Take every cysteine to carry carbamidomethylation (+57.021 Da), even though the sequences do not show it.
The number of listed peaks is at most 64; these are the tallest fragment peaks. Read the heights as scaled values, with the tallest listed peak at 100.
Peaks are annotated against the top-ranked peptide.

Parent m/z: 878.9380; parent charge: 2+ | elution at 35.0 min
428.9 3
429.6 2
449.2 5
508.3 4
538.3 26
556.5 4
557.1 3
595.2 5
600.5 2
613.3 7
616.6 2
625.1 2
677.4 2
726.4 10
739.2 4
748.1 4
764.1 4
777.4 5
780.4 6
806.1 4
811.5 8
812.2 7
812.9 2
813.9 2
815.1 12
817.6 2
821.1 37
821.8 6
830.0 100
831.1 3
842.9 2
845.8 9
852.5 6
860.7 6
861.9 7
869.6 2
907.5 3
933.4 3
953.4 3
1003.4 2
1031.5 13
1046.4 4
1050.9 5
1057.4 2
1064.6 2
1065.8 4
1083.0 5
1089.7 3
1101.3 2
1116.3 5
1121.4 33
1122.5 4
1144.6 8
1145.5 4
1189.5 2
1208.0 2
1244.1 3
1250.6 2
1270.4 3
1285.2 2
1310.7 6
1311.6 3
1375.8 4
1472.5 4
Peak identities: 538.3 [b6-H3PO4]; 595.2 [y6-H2O]; 613.3 [y6]; 726.4 [y7]; 777.4 [b9-H3PO4]; 830.0 [p-H3PO4++]; 933.4 [b11-H3PO4]; 1003.4 [a11]; 1031.5 [b11]; 1046.4 [b12-H3PO4]; 1121.4 [y12]; 1122.5 [y12 iso1]; 1144.6 [b12]; 1145.5 [b12 iso1]; 1310.7 [b14-H2O]; 1375.8 [y14]
Candidates, best first:
* RGAPSS[Phospho]PAAGVLPSPQGK	fairly confident
* RGAPS[Phospho]SPAAGVLPSPQGK	doubtful
The peaks do not settle the modification site.
Matched intensity: 52%
Bond coverage: 4 of 17
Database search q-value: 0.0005
Protein: Nucleoporin NUP188 (Nup188, Q6ZQH8)
Protein positions: 1714-1731
Protein's organism: Mus musculus
Order taken from the database: R1-P4, S5-S6, P7-V11, P13-K18

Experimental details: Organism(s): Mus musculus. Digest: trypsin. These are CID spectra acquired on LTQ Orbitrap. Fragment tolerance: 0.5 m/z.